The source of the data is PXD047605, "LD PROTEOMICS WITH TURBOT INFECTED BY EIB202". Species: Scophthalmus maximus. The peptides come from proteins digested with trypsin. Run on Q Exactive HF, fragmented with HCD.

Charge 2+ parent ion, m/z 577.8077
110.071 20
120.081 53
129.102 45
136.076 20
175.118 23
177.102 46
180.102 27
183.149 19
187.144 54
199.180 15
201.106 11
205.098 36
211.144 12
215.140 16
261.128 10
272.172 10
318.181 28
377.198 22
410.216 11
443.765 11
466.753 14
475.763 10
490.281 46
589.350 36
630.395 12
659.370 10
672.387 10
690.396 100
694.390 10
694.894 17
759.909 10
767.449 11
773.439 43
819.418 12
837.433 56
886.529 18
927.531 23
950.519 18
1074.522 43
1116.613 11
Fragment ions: 175.118: y1, 377.198: y3, 490.281: y4, 589.350: y5, 690.396: y6, 837.433: y7, 950.519: y8, 475.763: y8++, 205.098: b2, 318.181: b3, 672.387: y6-H2O, 773.439: y7-CH4SO, 819.418: y7-H2O, 410.216: y7-H2O++, 443.765: y8-CH4SO++, 466.753: y8-H2O++, 177.102: a2, 261.128: internal LM(ox), 120.081: imm. F
What it could be:
1. GFLM(ox)TVIAMR, almost certain
Modifications: oxidation on M4; Calculated monoisotopic mass: 1153.5988 Da; Precursor error: +1.8 ppm; Intensity explained: 59%; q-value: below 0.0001; Precursor neutral mass: 1153.601 Da; Order not fixed by the main ion series: G1-F2, A8-M9